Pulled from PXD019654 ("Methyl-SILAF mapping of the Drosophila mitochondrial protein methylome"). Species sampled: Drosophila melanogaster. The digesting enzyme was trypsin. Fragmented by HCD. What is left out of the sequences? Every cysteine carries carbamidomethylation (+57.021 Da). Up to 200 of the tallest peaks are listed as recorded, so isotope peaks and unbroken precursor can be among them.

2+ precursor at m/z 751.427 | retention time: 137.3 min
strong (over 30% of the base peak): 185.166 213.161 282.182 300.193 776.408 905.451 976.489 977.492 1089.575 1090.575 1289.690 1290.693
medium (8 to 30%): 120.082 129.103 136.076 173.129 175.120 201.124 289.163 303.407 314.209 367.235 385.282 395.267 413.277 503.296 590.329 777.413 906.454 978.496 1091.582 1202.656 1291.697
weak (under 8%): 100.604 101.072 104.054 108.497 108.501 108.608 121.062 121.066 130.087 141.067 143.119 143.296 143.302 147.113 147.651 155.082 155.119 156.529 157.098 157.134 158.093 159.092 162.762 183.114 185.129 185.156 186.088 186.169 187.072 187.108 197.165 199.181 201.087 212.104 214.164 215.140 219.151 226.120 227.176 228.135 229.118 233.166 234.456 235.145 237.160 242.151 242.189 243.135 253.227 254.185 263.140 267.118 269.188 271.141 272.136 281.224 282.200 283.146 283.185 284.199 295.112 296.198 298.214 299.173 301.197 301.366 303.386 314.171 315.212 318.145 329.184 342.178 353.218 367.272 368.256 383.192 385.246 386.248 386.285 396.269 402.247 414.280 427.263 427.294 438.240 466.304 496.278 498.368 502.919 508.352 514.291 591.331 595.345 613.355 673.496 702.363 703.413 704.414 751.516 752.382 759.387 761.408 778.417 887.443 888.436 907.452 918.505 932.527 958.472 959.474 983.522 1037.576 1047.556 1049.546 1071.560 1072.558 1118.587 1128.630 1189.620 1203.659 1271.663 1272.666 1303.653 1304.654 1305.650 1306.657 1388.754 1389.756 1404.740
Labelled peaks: 175.120 y1+ +R, 289.163 y2+ +N, 402.247 y3+ +L, 503.296 y4+ +T, 590.329 y5+ +S, 776.408 y6+ +W, 905.451 y7+ +E, 976.489 y8+ +A, 1089.575 y9+ +L, 1202.656 y10+ +I, 1289.690 y11+ +S, 1388.754 y12+ +V, 213.161 b2+ +IV, 300.193 b3+ +S, 413.277 b4+ +I, 158.093 y1-NH3+, 272.136 y2-NH3+, 759.387 y6-NH3+, 887.443 y7-H2O+, 958.472 y8-H2O+, 1071.560 y9-H2O+, 1272.666 y11-NH3+, 282.182 b3-H2O+, 395.267 b4-H2O+, 508.352 b5-H2O+, 185.166 a2+, 385.282 a4+, 157.134 internal LA-CO, 173.129 internal SI-CO, 183.114 internal SI-H2O, 185.129 internal LA, 187.108 internal VS, 199.181 internal IL-CO, 201.087 internal AE, 201.124 internal SI, 215.140 internal TL, 227.176 internal IL, 228.135 internal LN, 296.198 internal SIL-H2O, 298.214 internal ILA, 314.171 internal LAE, 314.209 internal SIL, 329.184 internal TLN, 385.246 internal SILA, 159.092 imm W, 186.169 a2+ iso1, 214.164 b2+ iso1, 283.185 b3-H2O+ iso1, 301.197 b3+ iso1, 315.212 internal SIL iso1, 386.248 internal SILA iso1, 386.285 a4+ iso1, 396.269 b4-H2O+ iso1, 414.280 b4+ iso1, 591.331 y5+ iso1, 777.413 y6+ iso1, 778.417 y6+ iso2, 906.454 y7+ iso1, 907.452 y7+ iso2, 959.474 y8-H2O+ iso1, 977.492 y8+ iso1, 978.496 y8+ iso2, 1072.558 y9-H2O+ iso1, 1090.575 y9+ iso1, 1091.582 y9+ iso2, 1203.659 y10+ iso1, 1290.693 y11+ iso1, 1291.697 y11+ iso2, 1389.756 y12+ iso1
First choice: IVSILAEWSTLNR
Posterior probability: 0.99
Formula: C68H112N18O20; Matched intensity: 78%; Bonds covered: 12 of 12; Protein match: GH07286p (Dmel\CG13850, Q9VD14); Position in protein: 118-130; Species: Drosophila melanogaster; Order not fixed by the main ion series: none